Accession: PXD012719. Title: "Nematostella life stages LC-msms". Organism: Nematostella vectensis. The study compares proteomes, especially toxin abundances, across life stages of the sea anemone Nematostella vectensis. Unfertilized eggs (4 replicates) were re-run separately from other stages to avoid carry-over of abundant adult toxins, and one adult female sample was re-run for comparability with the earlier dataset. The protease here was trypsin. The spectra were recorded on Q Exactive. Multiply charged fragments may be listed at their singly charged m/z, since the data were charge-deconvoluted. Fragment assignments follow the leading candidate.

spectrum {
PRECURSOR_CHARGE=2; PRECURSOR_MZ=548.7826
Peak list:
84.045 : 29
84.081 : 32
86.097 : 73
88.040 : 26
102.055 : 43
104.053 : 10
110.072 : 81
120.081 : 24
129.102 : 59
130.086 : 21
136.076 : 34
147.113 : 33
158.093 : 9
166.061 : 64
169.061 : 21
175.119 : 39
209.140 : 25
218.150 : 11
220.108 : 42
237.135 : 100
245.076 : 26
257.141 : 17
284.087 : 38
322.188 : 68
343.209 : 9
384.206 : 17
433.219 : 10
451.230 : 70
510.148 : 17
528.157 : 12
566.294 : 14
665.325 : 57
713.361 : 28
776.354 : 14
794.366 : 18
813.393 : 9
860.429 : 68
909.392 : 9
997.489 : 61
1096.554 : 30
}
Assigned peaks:
147.113  y1 +K
218.150  y2 +A
566.294  y5 +YNA
713.361  y6 +F
860.429  y7 +F
997.489  y8 +H
237.135  b2 +VH
384.206  b3 +F
129.102  y1-H2O
130.086  y1-NH3
209.140  a2
1096.554  precursor
84.081  imm. K-NH3
110.072  imm. H
120.081  imm. F
136.076  imm. Y
Candidate: VHFFYNAAK (confidence 0.99)
Monoisotopic mass: 1095.5502 Da
Precursor mass error: +0.4 ppm
Explained intensity: 47%
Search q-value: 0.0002
Protein's organism: Nematostella vectensis
Precursor neutral mass: 1095.551 Da